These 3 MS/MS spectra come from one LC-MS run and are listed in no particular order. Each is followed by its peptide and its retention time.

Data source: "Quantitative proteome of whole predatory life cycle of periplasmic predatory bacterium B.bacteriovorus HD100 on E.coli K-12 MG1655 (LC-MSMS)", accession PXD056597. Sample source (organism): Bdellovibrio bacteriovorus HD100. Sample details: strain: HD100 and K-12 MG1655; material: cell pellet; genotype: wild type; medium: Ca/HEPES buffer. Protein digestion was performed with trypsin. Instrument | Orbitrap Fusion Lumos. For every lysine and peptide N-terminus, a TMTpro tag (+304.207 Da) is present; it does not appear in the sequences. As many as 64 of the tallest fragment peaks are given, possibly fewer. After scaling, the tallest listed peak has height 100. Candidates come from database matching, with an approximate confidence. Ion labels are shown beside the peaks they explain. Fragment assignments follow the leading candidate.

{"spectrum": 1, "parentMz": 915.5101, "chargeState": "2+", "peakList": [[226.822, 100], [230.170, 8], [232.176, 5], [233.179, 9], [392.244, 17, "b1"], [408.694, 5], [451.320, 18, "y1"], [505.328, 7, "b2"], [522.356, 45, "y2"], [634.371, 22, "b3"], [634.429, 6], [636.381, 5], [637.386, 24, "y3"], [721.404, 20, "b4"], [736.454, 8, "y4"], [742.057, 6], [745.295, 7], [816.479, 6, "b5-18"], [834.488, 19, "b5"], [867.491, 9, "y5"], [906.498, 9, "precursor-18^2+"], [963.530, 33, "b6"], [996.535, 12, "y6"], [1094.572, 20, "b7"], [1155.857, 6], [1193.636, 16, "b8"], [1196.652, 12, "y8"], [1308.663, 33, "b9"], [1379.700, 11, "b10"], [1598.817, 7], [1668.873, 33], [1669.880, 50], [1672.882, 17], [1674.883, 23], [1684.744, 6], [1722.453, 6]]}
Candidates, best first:
1. SLESLEMVDAK | 0.99
tR = 74.5 min

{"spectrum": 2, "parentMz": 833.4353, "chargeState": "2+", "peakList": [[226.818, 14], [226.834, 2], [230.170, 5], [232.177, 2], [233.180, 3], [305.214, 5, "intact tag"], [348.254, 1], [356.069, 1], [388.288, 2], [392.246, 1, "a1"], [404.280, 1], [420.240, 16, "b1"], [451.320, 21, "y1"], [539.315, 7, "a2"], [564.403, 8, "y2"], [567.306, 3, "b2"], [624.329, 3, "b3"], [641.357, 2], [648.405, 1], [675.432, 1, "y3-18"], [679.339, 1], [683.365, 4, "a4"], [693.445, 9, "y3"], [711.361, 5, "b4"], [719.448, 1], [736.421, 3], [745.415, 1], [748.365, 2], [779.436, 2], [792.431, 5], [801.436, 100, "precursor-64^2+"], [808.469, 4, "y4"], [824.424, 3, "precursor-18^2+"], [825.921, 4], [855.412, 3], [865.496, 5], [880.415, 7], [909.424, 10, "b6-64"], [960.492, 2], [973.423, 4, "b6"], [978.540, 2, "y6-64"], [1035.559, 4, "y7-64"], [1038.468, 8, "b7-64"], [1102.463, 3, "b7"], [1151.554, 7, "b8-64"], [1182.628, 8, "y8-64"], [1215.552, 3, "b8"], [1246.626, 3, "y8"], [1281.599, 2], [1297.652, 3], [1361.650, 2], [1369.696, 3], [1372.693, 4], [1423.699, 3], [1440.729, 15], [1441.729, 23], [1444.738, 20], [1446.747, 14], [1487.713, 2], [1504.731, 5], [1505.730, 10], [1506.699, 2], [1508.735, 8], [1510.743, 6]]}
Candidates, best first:
1. DFGSM[Oxidation]DELK | 0.99
tR = 58.1 min

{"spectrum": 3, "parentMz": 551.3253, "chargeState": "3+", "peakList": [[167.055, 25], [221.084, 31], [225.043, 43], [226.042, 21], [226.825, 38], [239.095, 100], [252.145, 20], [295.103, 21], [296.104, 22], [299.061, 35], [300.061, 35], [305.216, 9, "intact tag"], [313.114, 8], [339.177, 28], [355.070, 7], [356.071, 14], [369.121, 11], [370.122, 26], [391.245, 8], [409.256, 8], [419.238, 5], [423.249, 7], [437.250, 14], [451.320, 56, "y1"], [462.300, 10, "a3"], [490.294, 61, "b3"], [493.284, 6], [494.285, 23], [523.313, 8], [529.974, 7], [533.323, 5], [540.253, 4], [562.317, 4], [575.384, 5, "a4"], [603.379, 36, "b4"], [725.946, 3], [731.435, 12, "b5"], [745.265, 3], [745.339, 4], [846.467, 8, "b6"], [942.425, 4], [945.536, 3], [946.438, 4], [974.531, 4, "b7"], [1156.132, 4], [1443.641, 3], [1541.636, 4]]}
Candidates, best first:
1. GGALQDQQVK | 0.98
tR = 46.0 min